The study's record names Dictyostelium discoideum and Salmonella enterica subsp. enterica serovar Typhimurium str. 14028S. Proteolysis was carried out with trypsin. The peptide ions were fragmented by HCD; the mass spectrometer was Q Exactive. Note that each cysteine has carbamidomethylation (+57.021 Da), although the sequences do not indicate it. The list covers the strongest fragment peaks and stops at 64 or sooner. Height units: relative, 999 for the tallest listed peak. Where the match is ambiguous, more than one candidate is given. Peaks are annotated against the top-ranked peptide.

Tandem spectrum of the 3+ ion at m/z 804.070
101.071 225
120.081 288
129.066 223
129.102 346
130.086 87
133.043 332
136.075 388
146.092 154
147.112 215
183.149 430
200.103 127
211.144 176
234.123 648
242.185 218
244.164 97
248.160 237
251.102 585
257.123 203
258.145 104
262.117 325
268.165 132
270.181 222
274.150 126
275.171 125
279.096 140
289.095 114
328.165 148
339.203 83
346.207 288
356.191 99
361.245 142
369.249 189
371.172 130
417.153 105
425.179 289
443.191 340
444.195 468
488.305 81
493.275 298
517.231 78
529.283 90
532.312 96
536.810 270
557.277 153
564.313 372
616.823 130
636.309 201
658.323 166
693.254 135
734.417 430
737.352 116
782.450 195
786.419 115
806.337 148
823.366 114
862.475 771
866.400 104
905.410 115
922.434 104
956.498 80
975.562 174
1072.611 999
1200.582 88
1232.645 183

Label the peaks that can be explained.
- 147.112: y1 +K
- 275.171: y2 +Q
- 346.207: y3 +A
- 493.275: y4 +F
- 564.313: y5 +A
- 339.203: y6++ +I
- 734.417: y7 +G
- 862.475: y9 +GA
- 975.562: y10 +L
- 1072.611: y11 +P
- 536.810: y11++
- 1232.645: y12 +C
- 616.823: y12++
- 262.117: b2 +NF
- 425.179: b3 +Y
- 823.366: b8
- 922.434: b9 +V
- 129.102: y1-H2O
- 130.086: y1-NH3
- 258.145: y2-NH3
- 274.150: y5-NH3++
- 956.498: y20-NH3++
- 693.254: b7-NH3
- 806.337: b8-NH3
- 905.410: b9-NH3
- 234.123: a2
- 129.066: GA internal
- 183.149: PL-CO internal
- 200.103: AQ internal
- 211.144: PL internal
- 257.123: GAQ internal
- 268.165: PLG internal
- 270.181: GIV internal
- 289.095: QC internal
- 356.191: VGAQ internal
- 371.172: CPL internal
- 417.153: GAQC internal
- 101.071: immonium Q
- 120.081: immonium F
- 133.043: immonium C(cam)
- 136.075: immonium Y

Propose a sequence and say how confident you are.
NFYGGNGIVGAQCPLGAGIAFAQK [high]

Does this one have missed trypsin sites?
No site was missed.